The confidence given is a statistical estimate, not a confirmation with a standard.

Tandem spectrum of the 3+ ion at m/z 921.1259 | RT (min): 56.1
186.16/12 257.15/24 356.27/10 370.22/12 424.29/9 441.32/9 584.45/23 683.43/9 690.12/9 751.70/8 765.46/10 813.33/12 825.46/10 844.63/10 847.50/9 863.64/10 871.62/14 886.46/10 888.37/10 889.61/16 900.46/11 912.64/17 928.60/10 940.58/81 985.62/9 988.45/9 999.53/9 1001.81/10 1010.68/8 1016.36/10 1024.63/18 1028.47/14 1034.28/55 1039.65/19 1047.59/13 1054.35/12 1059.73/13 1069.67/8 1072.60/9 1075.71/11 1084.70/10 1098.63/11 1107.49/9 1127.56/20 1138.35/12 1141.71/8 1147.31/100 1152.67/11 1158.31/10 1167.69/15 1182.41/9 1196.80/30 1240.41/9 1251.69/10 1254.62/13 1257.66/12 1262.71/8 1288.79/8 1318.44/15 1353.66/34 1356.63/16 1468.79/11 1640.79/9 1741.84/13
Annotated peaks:
b2 186.16
b3 257.15
b4 370.22
a5 441.32
y5 584.45
y6 683.43
y7-H2O 825.46
y15(2+) 871.62
y8 940.58
y17(2+) 985.62
y18(2+) 1034.28
y9 1039.65
y19(2+) 1098.63
b21(2+) or y20-H2O(2+) 1138.35
y20(2+) 1147.31
y10 1167.69
y21(2+) 1196.80
y23(2+) 1288.79
y11 1353.66
y12 1468.79
y14 1640.79
y15 1741.84
Ranked matches: {"GQAIVPEPLDTGDDWQVPC[Carbamidomethyl]VPKSPR": "near certain, 99%"}
PTMs: carbamidomethylation on C19
Molecular formula: C121H189N33O39S
Mass error: +0.6 ppm
Share of listed intensity explained: 53%
Bonds covered: 16 of 24
Protein: cGMP-dependent protein kinase (LOC110087006, A0A6J0V0B3)
Location: 58-82
Neutral mass: 2760.356 Da
Order not fixed by the main ion series: G1-Q2, L9-D10, G12-D13, P18-C19, P21-R25

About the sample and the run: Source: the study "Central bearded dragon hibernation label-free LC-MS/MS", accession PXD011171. Organism of origin: Pogona vitticeps. Proteolytic enzyme: trypsin. Instrument = Orbitrap Fusion Lumos. The fragment scans are low resolution (about ±0.5 m/z).